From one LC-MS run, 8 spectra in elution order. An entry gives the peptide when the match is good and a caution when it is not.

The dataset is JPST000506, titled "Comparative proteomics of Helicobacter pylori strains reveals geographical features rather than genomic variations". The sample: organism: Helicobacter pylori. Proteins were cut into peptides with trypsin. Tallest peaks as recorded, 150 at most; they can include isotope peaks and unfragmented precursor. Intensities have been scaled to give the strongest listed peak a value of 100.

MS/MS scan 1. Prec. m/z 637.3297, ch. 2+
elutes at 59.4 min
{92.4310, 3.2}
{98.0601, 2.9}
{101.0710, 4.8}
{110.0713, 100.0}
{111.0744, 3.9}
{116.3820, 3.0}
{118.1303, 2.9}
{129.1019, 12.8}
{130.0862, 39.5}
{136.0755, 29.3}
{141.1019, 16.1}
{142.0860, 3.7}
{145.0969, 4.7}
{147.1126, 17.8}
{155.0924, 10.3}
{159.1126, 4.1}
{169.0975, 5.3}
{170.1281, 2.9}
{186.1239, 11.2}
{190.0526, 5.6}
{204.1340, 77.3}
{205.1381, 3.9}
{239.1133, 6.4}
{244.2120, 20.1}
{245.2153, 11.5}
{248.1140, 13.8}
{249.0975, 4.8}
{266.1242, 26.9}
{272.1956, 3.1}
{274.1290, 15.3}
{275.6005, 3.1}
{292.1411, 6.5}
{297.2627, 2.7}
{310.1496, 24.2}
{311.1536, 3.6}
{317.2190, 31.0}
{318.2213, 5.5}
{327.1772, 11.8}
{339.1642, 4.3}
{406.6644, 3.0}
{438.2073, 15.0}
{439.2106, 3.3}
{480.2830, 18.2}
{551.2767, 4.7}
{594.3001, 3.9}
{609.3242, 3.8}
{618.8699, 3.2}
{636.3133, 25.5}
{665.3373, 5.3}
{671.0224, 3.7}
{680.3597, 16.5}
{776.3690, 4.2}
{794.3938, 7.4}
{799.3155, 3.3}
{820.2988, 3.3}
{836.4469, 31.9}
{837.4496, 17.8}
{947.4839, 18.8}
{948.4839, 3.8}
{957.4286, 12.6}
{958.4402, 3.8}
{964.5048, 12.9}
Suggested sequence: unknown
Measured neutral mass: 1272.645 Da

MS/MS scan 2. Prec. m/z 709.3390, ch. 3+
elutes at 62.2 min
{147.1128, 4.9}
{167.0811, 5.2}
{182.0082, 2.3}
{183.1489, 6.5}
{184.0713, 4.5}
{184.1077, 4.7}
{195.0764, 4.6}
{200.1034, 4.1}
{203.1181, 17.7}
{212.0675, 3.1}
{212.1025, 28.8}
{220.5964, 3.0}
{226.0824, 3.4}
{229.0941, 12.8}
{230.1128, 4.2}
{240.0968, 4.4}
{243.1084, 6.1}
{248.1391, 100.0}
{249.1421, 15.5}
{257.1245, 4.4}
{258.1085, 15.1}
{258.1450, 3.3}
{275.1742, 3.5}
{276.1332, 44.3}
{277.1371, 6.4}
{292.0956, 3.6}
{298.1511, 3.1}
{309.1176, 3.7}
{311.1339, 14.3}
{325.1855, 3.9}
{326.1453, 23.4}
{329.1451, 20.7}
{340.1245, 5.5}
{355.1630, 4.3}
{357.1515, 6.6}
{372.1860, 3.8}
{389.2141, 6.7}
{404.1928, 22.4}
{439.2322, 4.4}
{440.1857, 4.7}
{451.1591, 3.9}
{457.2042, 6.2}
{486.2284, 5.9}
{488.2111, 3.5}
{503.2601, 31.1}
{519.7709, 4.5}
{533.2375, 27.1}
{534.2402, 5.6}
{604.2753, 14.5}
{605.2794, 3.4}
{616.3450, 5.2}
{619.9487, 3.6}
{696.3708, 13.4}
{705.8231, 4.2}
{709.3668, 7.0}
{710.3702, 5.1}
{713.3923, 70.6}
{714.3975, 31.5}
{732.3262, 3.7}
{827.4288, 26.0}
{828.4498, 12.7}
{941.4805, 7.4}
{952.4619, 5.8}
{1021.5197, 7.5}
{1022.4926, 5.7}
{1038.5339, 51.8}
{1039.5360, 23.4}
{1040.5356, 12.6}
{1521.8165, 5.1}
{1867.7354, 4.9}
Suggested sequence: [Carbamidomethyl]-AFQEAQQNNPNNPINNQK - 75% / none of these - 25%
Measured neutral mass: 2124.995 Da
Matched peaks: 248.1391 is a2, 713.3923 is y6, 1038.5339 is y9, 276.1332 is b2, 714.3975 is y6 13C, 503.2601 is y4, 212.1025 is int. NP, 533.2375 is b4, 827.4288 is y7, 326.1453 is int. NNP, 1039.5360 is y9 13C, 404.1928 is b3, 329.1451 is int. QEA, 249.1421 is a2 13C, 258.1085 is int. QE, 604.2753 is b5, 311.1339 is int. QEA-H2O, 696.3708 is y6-NH3, 229.0941 is int. NN, 1040.5356 is y9 13C2, 1021.5197 is y9-NH3, 941.4805 is y8, 389.2141 is y3, 357.1515 is int. QNN, 277.1371 is b2 13C, 457.2042 is int. QEAQ, 243.1084 is int. QN, 486.2284 is y4-NH3, 534.2402 is b4 13C, 616.3450 is y5, 147.1128 is y1, 184.1077 is int. NP-CO, 440.1857 is int. NNPN, 519.7709 is y9²⁺, 439.2322 is int. NNPI, 257.1245 is int. QQ, 240.0968 is int. QE-H2O, 230.1128 is int. QE-CO, 200.1034 is int. AQ, 325.1855 is int. NPI, 372.1860 is y3-NH3, 732.3262 is b6, 275.1742 is y2, 605.2794 is b5 13C, 258.1450 is y2-NH3

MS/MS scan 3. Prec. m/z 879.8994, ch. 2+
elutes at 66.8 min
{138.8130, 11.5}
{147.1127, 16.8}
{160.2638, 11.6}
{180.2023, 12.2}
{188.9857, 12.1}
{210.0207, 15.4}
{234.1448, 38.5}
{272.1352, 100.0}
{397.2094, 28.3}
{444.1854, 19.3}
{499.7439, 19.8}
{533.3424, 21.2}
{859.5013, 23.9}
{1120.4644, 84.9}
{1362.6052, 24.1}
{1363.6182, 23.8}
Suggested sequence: RN[Deamidated]GDYQQAGEIEYSK - 90%
Measured neutral mass: 1757.784 Da | Residues whose order the peaks leave open: R1-N2, G3-D4, Y5-E10, I11-E12
Matched peaks: 272.1352 is b2, 1120.4644 is b10, 234.1448 is y2, 397.2094 is y3, 444.1854 is b4, 147.1127 is y1

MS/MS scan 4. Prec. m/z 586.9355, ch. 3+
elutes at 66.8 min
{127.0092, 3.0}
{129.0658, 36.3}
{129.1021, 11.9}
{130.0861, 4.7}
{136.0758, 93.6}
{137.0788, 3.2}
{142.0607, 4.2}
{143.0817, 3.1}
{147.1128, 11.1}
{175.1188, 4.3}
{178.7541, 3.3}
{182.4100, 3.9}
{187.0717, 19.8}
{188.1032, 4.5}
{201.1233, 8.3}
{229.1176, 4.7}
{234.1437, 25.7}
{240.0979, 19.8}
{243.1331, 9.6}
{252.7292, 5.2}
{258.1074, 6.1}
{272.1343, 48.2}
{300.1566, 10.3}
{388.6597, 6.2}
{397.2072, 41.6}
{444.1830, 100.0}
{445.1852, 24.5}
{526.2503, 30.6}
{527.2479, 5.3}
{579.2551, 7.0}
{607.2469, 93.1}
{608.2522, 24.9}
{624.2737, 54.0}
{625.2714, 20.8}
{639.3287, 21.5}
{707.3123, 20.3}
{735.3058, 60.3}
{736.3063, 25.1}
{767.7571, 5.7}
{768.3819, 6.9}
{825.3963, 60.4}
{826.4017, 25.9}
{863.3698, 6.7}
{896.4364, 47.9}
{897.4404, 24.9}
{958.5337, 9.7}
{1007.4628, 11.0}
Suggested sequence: RN[Deamidated]GDYQQAGEIEYSK - 98%
Measured neutral mass: 1757.785 Da | Residues whose order the peaks leave open: R1-N2, G3-D4
Matched peaks: 444.1830 is b4, 136.0758 is Y immonium, 607.2469 is b5, 825.3963 is y7, 735.3058 is b6, 272.1343 is b2, 896.4364 is y8, 397.2072 is y3, 129.0658 is int. AG, 526.2503 is y4, 826.4017 is y7 13C, 234.1437 is y2, 736.3063 is b6 13C, 608.2522 is b5 13C, 897.4404 is y8 13C, 445.1852 is b4 13C, 639.3287 is y5, 707.3123 is y12-NH3²⁺, 187.0717 is int. GE, 240.0979 is int. AGE-H2O, 129.1021 is y1-H2O, 147.1128 is y1, 1007.4628 is y9-NH3, 300.1566 is int. GEI, 243.1331 is int. EI, 579.2551 is a5, 768.3819 is y6, 863.3698 is b7, 258.1074 is int. AGE, 130.0861 is y1-NH3, 137.0788 is Y immonium 13C

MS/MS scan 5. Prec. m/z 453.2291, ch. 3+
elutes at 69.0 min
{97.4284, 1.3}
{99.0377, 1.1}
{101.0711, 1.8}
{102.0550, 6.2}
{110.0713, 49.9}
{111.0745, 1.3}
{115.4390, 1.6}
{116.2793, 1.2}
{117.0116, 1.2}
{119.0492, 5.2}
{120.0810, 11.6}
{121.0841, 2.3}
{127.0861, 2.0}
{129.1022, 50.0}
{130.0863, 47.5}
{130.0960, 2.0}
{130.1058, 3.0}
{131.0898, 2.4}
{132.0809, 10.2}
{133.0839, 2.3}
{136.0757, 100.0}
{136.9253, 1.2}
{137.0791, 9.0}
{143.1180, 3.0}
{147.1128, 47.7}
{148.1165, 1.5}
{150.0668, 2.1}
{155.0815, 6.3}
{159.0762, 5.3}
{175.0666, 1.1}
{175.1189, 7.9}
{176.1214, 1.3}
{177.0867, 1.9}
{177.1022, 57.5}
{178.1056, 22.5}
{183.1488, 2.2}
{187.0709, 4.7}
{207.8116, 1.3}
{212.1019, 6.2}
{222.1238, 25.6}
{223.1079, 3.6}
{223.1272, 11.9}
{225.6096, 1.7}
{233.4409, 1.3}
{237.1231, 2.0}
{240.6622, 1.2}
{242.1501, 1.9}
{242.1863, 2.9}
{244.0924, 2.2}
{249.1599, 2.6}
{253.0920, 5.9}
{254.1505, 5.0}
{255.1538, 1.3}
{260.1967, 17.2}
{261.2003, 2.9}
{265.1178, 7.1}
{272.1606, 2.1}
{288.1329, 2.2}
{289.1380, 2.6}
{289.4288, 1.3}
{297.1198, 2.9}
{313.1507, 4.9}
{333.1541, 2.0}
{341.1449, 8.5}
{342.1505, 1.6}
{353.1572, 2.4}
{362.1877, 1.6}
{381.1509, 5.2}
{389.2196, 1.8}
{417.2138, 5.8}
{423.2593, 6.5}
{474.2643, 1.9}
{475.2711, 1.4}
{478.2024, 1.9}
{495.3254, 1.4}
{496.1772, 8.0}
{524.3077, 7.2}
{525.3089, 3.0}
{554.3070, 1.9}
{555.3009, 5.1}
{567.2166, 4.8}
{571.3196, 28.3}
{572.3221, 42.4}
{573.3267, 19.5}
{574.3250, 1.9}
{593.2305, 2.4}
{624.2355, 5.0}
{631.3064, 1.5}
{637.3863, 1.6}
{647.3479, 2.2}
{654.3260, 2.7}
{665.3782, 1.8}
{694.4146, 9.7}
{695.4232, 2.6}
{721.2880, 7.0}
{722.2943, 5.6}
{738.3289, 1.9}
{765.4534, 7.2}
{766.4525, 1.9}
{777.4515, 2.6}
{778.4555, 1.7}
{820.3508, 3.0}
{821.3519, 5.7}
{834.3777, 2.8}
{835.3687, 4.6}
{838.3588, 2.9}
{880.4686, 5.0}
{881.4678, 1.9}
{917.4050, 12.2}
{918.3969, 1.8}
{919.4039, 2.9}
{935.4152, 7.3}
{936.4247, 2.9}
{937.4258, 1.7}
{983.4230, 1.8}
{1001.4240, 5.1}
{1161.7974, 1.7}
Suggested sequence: PGGEHDAGLTYIK - 99%
Measured neutral mass: 1356.665 Da | Residues whose order the peaks leave open: P1-G2
Matched peaks: 136.0757 is Y immonium, 129.1022 is y1-H2O, 110.0713 is H immonium, 147.1128 is y1, 130.0863 is y1-NH3, 260.1967 is y2, 917.4050 is b10-H2O, 694.4146 is y6, 137.0791 is Y immonium 13C, 341.1449 is b4, 935.4152 is b10, 765.4534 is y7, 524.3077 is y4, 265.1178 is int. TY, 721.2880 is b8, 423.2593 is y3, 155.0815 is b2, 102.0550 is E immonium, 212.1019 is b3, 253.0920 is int. HD, 722.2943 is b8 13C, 159.0762 is int. GE-CO, 381.1509 is int. GGEH, 254.1505 is int. GLT-H2O, 880.4686 is y8, 313.1507 is a4, 187.0709 is int. GE, 525.3089 is y4 13C, 130.1058 is y1-H2O 13C, 297.1198 is b6²⁺, 936.4247 is b10 13C, 242.1863 is y2-H2O, 261.2003 is y2 13C, 834.3777 is b9, 695.4232 is y6 13C, 593.2305 is b6, 131.0898 is y1-NH3 13C, 244.0924 is int. GGE, 272.1606 is int. GLT, 127.0861 is a2, 237.1231 is int. TY-CO, 766.4525 is y7 13C, 478.2024 is b5, 242.1501 is int. AGL, 881.4678 is y8 13C, 937.4258 is b10 13C2, 342.1505 is b4 13C, 637.3863 is y5, 148.1165 is y1 13C, 111.0745 is H immonium 13C, 255.1538 is int. GLT-H2O 13C

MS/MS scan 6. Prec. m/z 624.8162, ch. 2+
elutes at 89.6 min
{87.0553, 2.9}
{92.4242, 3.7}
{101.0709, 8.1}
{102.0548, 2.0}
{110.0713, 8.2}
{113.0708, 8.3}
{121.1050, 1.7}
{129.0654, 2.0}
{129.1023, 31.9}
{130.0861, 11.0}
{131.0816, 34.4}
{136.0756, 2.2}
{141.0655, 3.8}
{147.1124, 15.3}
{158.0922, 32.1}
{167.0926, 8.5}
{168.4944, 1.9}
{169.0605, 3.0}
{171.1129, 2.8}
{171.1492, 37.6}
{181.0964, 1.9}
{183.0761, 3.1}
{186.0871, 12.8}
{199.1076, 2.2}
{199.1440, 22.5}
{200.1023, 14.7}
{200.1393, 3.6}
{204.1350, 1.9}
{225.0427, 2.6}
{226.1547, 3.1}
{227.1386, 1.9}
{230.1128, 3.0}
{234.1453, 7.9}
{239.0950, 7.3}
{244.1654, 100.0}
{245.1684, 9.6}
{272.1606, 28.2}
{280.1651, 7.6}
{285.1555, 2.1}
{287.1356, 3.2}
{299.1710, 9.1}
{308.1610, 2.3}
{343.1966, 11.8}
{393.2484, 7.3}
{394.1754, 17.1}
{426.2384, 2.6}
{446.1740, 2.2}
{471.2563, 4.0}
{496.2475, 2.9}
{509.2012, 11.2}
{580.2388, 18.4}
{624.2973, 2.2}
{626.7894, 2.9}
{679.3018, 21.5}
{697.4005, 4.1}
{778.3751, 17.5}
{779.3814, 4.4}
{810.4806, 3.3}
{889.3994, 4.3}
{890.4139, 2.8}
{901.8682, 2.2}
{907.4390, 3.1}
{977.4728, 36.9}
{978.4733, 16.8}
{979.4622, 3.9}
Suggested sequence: [Carbamidomethyl]-TIAQVVADC[Carbamidomethyl]SK - 65% / none of these - 35%
Measured neutral mass: 1247.618 Da
Matched peaks: 244.1654 is a2, 171.1492 is int. VV-CO, 977.4728 is y9, 131.0816 is a1, 129.1023 is y1-H2O, 272.1606 is b2, 199.1440 is int. VV, 679.3018 is y6, 580.2388 is y5, 778.3751 is y7, 394.1754 is y3, 978.4733 is y9 13C, 147.1124 is y1, 200.1023 is int. AQ, 343.1966 is b3, 509.2012 is y4, 130.0861 is y1-NH3, 245.1684 is a2 13C, 299.1710 is int. AQV, 101.0709 is Q immonium, 234.1453 is y2, 779.3814 is y7 13C, 889.3994 is y8-NH3, 471.2563 is b4, 171.1129 is int. VA

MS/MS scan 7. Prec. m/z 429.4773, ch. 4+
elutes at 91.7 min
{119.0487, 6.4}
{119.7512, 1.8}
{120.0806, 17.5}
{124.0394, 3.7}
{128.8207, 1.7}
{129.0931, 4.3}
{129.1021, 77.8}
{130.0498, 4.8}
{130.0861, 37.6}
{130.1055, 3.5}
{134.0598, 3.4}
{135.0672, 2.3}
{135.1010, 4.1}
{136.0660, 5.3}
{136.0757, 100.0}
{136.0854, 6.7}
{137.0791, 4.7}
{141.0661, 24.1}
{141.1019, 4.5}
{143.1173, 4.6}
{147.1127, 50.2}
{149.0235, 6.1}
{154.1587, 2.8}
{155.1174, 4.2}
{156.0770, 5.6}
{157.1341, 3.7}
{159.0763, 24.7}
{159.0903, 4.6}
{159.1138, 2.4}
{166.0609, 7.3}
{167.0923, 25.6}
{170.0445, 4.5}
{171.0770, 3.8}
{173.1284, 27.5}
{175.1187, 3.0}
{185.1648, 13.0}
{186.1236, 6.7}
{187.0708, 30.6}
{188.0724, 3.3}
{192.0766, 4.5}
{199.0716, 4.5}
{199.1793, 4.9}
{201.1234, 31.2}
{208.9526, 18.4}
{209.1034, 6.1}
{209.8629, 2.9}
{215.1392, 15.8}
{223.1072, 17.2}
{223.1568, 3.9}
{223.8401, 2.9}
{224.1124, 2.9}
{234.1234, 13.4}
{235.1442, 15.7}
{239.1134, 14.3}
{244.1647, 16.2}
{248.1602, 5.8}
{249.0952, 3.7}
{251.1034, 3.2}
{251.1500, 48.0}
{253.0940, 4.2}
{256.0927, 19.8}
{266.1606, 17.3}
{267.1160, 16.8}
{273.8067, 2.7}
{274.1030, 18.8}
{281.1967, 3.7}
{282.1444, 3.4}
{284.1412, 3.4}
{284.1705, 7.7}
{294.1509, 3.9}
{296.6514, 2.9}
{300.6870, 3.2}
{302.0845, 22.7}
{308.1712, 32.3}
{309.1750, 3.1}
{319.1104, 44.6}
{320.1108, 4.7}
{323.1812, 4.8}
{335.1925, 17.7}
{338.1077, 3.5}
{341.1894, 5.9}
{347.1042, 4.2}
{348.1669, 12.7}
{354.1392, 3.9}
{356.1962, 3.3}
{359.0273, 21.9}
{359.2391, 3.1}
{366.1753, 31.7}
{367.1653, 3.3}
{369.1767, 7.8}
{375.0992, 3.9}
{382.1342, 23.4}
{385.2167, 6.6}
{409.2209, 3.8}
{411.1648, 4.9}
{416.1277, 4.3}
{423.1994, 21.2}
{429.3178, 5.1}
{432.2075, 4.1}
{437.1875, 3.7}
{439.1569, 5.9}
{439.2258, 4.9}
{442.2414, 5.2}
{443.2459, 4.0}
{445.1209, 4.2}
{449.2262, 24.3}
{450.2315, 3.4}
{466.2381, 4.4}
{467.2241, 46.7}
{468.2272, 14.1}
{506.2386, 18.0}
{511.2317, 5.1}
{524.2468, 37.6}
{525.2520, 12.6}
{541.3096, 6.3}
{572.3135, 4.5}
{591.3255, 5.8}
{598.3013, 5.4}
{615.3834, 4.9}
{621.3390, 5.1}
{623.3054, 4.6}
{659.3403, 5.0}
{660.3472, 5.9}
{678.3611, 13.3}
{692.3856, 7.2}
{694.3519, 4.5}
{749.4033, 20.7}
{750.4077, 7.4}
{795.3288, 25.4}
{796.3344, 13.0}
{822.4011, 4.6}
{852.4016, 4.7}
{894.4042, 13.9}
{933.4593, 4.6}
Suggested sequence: LHDTIGESLAHVTH[Carbamidomethyl]K - 55% / LHDTIGESLAH[Carbamidomethyl]VTHK - 5% / none of these - 40%
Too few site-determining ions to place the modification firmly.
Measured neutral mass: 1713.880 Da
Matched peaks for the leading candidate: 129.1021 is y1-H2O, 147.1127 is y1, 251.1500 is b2, 467.2241 is b4, 130.0861 is y1-NH3, 308.1712 is int. AHV, 366.1753 is b3, 749.4033 is y6, 256.0927 is int. GES-H2O, 274.1030 is int. GES, 468.2272 is b4 13C, 678.3611 is y5, 348.1669 is b3-H2O, 750.4077 is y6 13C, 541.3096 is y4, 660.3472 is y5-H2O, 341.1894 is y2, 442.2414 is y3, 439.2258 is a4, 323.1812 is y2-H2O, 223.1568 is a2, 354.1392 is int. HDT, 409.2209 is int. SLAH, 130.1055 is y1-H2O 13C, 309.1750 is int. AHV 13C

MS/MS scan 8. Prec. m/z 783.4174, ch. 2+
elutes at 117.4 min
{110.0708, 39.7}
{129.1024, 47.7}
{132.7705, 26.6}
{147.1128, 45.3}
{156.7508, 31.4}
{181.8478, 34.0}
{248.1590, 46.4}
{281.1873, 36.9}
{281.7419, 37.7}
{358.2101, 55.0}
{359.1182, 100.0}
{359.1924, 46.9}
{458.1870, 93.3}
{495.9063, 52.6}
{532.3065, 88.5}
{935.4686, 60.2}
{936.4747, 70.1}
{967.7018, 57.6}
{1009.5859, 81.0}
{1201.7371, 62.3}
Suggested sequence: [Carbamidomethyl]-DGEVVHQLVGVQTK - 60% / DGE[Carbamidomethyl]VVHQLVGVQTK - 10% / D[Carbamidomethyl]GEVVHQLVGVQTK - 5% / none of these - 25%
Too few site-determining ions to place the modification firmly.
Measured neutral mass: 1564.820 Da
Matched peaks for the leading candidate: 359.1182 is b3, 458.1870 is b4, 532.3065 is y5, 1009.5859 is y9, 936.4747 is b8 13C, 935.4686 is b8, 358.2101 is y3-H2O, 129.1024 is y1-H2O, 359.1924 is y3-NH3, 248.1590 is y2, 147.1128 is y1, 110.0708 is H immonium